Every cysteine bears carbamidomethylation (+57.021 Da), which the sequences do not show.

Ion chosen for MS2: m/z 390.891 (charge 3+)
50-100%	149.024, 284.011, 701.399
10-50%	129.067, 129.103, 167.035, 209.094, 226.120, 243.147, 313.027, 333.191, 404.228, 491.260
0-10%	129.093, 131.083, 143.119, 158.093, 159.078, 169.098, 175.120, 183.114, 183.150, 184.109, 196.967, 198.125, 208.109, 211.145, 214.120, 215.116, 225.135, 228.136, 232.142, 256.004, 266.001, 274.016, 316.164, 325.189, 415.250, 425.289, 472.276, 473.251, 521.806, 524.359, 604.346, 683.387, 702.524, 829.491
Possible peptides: {"GAVNKPLSATGR": 0.99}
PTMs: none
Intensity explained: 38%
Cleavages seen: 10 of 11
Source protein: Sister chromatid cohesion protein PDS5 homolog A (PDS5A, Q29RF7)
Protein positions: 1142-1153
Protein's organism: Homo sapiens
Order taken from the database: G1-A2
Annotated peaks: b2 129.067, y1-NH3 158.093, y1 175.120, y2-NH3 215.116, b3 228.136, y2 232.142, y3-NH3 316.164, y3 333.191, y4 404.228, y8++ 415.250, y9++ 472.276, y5-H2O 473.251, y5 491.260, y10++ 521.806, y6 604.346, y7-H2O 683.387, y7 701.399, y8 829.491

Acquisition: Organism: Homo sapiens. The spectra were recorded with HCD fragmentation.